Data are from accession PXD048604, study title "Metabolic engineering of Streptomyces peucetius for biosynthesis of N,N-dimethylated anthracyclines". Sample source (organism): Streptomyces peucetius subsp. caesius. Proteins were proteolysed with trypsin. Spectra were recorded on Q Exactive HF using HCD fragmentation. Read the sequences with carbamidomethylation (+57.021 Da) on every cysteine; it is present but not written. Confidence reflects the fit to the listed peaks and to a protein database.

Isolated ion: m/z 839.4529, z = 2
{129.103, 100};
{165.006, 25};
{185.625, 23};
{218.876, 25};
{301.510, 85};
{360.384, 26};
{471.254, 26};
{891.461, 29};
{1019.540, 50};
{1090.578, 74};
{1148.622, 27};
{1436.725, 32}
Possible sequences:
1) KLCSVAGSTSAQNVKK [tentative, 60%]
2) another sequence or form [tentative, 40%]
Observed mass: 1676.891 Da
Peak identities:
1019.540,y10
1090.578,y11
1436.725,y14
129.103,y1-18